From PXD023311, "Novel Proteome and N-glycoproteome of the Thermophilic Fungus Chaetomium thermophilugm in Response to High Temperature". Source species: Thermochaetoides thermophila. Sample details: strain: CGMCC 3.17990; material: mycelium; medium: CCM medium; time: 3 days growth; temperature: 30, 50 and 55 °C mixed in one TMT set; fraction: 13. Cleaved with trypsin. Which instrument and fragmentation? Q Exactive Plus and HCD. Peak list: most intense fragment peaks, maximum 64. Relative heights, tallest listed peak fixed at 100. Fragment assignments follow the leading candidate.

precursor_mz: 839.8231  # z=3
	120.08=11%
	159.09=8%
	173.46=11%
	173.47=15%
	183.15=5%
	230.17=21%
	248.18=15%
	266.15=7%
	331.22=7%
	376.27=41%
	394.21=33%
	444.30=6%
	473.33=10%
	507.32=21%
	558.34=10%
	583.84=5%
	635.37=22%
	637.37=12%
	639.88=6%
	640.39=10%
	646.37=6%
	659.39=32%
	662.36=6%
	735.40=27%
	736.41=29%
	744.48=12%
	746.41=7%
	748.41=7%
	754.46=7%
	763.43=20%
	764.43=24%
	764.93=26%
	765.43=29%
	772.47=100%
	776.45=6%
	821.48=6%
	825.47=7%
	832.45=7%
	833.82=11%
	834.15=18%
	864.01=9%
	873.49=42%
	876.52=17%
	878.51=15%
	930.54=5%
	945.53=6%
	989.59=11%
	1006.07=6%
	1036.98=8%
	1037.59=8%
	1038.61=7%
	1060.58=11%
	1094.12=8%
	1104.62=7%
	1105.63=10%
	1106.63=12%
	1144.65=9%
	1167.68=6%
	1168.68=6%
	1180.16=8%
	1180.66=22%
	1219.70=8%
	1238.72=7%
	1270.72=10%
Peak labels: 376.27 = y1+, 507.32 = y2+, 635.37 = y3+, 763.43 = y4+, 876.52 = y5+, 989.59 = y6+, 873.49 = y13++, 1094.12 = y17++, 331.22 = b1+, 444.30 = b2+, 558.34 = b3+, 659.39 = b4+, 772.47 = b5+, 746.41 = y4-NH3+, 754.46 = b5-H2O+, 744.48 = a5+, 833.82 = prec-H2O+++, 834.15 = prec-NH3+++, 266.15 = internal PPA, 394.21 = internal PPAQ, 230.17 = intact tag
Proposed peptide: [TMT6plex]-TLNTLPPAQLLDILQQMK[TMT6plex] with a sodium ion in place of a proton (+21.982 Da); the site is not settled
Match probability: 90%
Taxon: Chaetomium thermophilum; Precursor neutral mass: 2516.447 Da